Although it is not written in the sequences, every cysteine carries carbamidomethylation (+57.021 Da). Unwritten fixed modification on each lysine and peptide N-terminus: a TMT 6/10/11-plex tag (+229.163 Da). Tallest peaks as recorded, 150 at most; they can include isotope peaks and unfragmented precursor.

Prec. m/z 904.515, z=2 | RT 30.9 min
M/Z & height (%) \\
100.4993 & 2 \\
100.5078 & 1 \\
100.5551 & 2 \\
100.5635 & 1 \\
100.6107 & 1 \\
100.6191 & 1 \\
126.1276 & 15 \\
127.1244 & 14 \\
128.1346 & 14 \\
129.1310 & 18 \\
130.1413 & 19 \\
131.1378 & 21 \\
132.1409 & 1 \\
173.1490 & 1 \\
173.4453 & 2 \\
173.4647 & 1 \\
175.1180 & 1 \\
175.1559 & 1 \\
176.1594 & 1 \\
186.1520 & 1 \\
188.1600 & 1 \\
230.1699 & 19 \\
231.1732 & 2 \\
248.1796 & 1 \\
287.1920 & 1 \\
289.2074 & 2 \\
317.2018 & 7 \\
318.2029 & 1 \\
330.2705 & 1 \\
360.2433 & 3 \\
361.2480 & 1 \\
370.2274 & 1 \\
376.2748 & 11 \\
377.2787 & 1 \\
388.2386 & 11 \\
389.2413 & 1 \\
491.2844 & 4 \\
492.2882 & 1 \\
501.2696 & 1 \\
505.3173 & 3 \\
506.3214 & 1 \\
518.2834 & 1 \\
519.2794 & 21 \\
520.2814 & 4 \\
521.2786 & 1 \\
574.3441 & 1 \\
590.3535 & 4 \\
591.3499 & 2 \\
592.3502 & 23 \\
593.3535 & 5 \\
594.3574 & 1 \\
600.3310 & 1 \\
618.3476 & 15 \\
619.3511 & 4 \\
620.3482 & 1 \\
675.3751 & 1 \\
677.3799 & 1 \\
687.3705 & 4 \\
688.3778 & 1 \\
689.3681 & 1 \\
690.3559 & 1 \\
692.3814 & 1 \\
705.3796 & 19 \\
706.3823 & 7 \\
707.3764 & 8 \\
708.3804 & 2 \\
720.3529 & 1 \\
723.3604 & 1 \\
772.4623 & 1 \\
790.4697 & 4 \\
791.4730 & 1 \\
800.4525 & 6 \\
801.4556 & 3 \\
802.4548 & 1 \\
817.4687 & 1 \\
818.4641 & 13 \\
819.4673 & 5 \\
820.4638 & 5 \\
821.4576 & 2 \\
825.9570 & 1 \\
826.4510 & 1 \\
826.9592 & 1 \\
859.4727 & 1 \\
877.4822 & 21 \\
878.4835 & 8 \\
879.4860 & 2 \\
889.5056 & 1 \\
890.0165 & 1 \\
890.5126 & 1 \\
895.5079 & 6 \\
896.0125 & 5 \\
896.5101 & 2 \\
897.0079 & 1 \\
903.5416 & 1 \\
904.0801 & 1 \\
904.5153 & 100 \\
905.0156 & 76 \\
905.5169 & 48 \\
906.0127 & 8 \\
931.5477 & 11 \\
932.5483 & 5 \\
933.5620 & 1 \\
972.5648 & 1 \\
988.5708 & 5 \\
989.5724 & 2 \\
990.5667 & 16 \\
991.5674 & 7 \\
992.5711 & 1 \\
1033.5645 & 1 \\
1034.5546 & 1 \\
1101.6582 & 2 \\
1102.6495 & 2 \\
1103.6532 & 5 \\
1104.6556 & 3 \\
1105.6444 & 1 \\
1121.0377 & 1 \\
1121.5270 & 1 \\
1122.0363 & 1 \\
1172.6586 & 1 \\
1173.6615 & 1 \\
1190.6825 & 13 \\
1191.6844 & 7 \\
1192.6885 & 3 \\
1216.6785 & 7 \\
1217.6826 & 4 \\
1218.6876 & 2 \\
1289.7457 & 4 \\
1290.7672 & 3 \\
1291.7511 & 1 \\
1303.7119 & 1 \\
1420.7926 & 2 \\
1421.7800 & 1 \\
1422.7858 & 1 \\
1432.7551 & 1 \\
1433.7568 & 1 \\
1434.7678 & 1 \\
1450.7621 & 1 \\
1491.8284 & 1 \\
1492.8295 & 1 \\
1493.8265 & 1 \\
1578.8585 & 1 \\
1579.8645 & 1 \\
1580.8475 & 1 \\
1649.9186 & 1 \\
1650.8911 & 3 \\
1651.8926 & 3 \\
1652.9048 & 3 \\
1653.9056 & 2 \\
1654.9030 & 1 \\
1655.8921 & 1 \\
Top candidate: SAMVSIIGLDSEK (0.99)
Mods: only the fixed ones
Chemical formula: C73[13C]8H140N16[15N]2O25S
Share of listed intensity explained: 92%
Bonds covered: 12 of 12
Observed mass: 1807.015 Da
Peak labels: y1 at 376.27, y2 at 505.32, y3 at 592.35, y4 at 707.38, y6 at 877.48, y7 at 990.57, y8 at 1103.65, y9 at 1190.68, y10 at 1289.75, y11 at 1420.79, y12 at 1491.83, b1 at 317.20, b2 at 388.24, b3 at 519.28, b4 at 618.35, b5 at 705.38, b6 at 818.46, b7 at 931.55, b8 at 988.57, b9 at 1101.66, b10 at 1216.68, b11 at 1303.71, b12 at 1432.76, y3-H2O at 574.34, y4-H2O at 689.37, y4-NH3 at 690.36, y6-H2O at 859.47, y7-H2O at 972.56, b2-H2O at 370.23, b3-H2O at 501.27, b4-H2O at 600.33, b5-H2O at 687.37, b6-H2O at 800.45, a1 at 289.21, a2 at 360.24, a3 at 491.28, a4 at 590.35, a5 at 677.38, a6 at 790.47, prec-H2O 2+ at 895.51, prec 2+ at 904.52, whole tag at 230.17, tag reporter at 126.13, tag reporter at 127.12, tag reporter at 128.13, tag reporter at 129.13, tag reporter at 130.14, tag reporter at 131.14, tag reporter iso1 at 132.14, whole tag iso1 at 231.17, b1 iso1 at 318.20, a2 iso1 at 361.25, y1 iso1 at 377.28, b2 iso1 at 389.24, a3 iso1 at 492.29, y2 iso1 at 506.32, b3 iso1 at 520.28, y3 iso1 at 593.35, y3 iso2 at 594.36, b4 iso1 at 619.35, b5-H2O iso1 at 688.38, b5 iso1 at 706.38, y4 iso1 at 708.38, a6 iso1 at 791.47, b6-H2O iso1 at 801.46, b6-H2O iso2 at 802.45, b6 iso1 at 819.47, b6 iso2 at 820.46, y6 iso1 at 878.48, y6 iso2 at 879.49, prec-H2O 2+ iso1 at 896.01, prec-H2O 2+ iso2 at 896.51, prec-H2O 2+ iso3 at 897.01, prec 2+ iso1 at 905.02, prec 2+ iso2 at 905.52, prec 2+ iso3 at 906.01, b7 iso1 at 932.55, b8 iso1 at 989.57, y7 iso1 at 991.57, y7 iso2 at 992.57, y8 iso1 at 1104.66, y9 iso1 at 1191.68, y9 iso2 at 1192.69, b10 iso1 at 1217.68, b10 iso2 at 1218.69, b12 iso1 at 1433.76, b12 iso2 at 1434.77, y12 iso1 at 1492.83, y12 iso2 at 1493.83

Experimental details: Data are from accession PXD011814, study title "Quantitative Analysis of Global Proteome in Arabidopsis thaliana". The sample under study is from Arabidopsis thaliana. Enzymatic digestion was performed using trypsin. The fragmentation method was HCD, and the measurements were made on Q Exactive.